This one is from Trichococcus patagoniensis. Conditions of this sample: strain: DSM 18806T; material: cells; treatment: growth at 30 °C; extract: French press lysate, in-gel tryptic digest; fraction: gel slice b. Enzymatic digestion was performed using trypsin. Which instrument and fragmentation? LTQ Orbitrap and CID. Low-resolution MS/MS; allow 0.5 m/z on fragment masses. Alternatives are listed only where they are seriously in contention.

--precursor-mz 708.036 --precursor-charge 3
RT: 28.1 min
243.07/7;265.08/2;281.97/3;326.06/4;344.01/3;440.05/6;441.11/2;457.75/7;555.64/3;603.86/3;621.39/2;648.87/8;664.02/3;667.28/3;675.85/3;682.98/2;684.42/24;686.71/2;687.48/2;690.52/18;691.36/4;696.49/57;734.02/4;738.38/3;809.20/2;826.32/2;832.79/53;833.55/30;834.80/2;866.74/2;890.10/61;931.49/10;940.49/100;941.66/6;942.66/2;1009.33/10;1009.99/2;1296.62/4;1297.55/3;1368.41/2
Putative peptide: NQTNPTVAPYAGKYEVTLR
Match confidence: 90%
Alternative assignments: none in contention
Share of listed intensity explained: 63%
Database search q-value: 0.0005
Source protein: Putative competence-damage inducible protein (cinA, A0A2T5ILK9)
Protein positions: 203-221
Precursor neutral mass: 2121.086 Da
Order not shown by the fragments: N1-Q2, P5-T6, P9-R19
Ions assigned: 1296.62 y11 | 648.87 y11²⁺ | 684.42 y12²⁺ | 734.02 y13²⁺ | 832.79 y15²⁺ | 555.64 y15³⁺ | 890.10 y16²⁺ | 940.49 y17²⁺ | 243.07 b2 | 344.01 b3 | 826.32 b8 | 931.49 y17-H2O²⁺ | 326.06 b3-H2O | 440.05 b4-H2O | 738.38 b7-NH3 | 1297.55 y11+i